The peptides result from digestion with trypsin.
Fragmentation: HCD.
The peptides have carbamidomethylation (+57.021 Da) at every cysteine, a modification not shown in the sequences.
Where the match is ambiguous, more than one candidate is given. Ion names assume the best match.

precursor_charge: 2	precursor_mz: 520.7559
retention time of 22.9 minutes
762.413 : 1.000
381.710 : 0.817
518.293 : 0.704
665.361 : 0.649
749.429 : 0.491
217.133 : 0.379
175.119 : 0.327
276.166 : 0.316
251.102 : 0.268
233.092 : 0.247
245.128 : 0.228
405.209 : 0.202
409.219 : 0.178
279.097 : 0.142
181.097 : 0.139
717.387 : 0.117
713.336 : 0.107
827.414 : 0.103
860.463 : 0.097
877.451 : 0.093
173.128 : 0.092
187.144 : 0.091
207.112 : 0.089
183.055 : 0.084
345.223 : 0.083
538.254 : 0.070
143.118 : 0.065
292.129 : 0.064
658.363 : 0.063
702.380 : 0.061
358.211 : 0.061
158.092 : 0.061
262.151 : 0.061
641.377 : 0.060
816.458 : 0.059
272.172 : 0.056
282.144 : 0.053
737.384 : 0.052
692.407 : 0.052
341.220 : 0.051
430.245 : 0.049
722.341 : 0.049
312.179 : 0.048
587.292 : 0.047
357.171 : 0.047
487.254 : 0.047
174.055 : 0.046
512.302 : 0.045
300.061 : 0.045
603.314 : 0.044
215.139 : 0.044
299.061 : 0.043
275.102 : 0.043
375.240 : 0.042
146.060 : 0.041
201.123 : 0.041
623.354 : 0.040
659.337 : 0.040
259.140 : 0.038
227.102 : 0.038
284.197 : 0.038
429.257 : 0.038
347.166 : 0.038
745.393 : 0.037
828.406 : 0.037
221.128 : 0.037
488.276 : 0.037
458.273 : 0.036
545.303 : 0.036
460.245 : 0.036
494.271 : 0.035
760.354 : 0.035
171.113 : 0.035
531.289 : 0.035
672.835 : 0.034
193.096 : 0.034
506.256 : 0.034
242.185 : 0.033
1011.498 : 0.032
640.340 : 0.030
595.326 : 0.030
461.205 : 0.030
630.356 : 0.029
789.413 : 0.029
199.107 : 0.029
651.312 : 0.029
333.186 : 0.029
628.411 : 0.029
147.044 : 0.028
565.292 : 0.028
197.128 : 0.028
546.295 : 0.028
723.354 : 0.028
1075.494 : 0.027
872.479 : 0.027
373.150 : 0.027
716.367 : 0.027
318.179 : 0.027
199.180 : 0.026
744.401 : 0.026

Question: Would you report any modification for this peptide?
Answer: Yes, it bears deamidation on Q6.

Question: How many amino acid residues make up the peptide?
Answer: Length: 8 residues.

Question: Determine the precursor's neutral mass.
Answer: The expression (m/z − 1.00728) × 2 evaluates to 1039.497 Da.

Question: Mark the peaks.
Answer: 762.413 -> y6; 381.710 -> y6²⁺; 518.293 -> y4; 665.361 -> y5; 217.133 -> internal PF-CO; 175.119 -> y1; 276.166 -> y2; 251.102 -> a2; 245.128 -> internal PF; 405.209 -> y3; 279.097 -> b2; 358.211 -> internal PFL; 158.092 -> y1-NH3; 487.254 -> internal PFLQ[+0.9840]; 259.140 -> y2-NH3; 745.393 -> y6-NH3; 333.186 -> y5²⁺; 744.401 -> y6-H2O

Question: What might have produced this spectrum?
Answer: YDPFLQ[+0.9840]TR, firm

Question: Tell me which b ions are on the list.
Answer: b2.